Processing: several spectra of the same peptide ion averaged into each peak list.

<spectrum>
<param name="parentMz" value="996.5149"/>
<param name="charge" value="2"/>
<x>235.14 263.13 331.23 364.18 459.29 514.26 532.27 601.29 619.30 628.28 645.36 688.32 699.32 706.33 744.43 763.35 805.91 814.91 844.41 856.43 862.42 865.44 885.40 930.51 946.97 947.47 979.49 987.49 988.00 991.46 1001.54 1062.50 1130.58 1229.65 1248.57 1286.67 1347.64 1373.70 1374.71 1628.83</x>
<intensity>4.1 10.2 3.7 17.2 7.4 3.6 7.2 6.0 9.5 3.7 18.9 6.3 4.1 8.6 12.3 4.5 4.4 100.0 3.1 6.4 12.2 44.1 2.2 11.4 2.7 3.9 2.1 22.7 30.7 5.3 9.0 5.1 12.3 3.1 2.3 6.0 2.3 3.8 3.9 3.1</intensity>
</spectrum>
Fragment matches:
  331.23 y(3)
  459.29 y(4)
  645.36 y(5)
  744.43 y(6)
  930.51 y(7)
  1001.54 y(8)
  1130.58 y(9)
  1229.65 y(10)
  1286.67 y(11)
  1373.70 y(12)
  1628.83 y(15)
  814.91 y(15)^2
  865.44 y(16)^2
  946.97 y(17)^2
  263.13 b(2)
  364.18 b(3)
  532.27 b(5)
  619.30 b(6)
  706.33 b(7)
  763.35 b(8)
  862.42 b(9)
  991.46 b(10)
  1062.50 b(11)
  1248.57 b(12)
  1347.64 b(13)
  805.91 y(15)-H2O^2
  856.43 y(16)-H2O^2
  514.26 b(5)-H2O
  601.29 b(6)-H2O
  688.32 b(7)-H2O
  844.41 b(9)-H2O
  235.14 a(2)
  987.49 prec-H2O^2
  947.47 y(17)^2 isotope
  988.00 prec-H2O^2 isotope
  1374.71 y(12) isotope
Possible identities:
1. VYTPASSGVEAWVWQLAK (99%)
Modifications: none; Formula: C94H138N22O26; Calculated mass: 1991.0153 Da; Explained intensity: 97%; Residues whose order the peaks leave open: P4-A5, L16-K18

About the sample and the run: The sample under study is from Zea mays. Fragmentation mode: CID.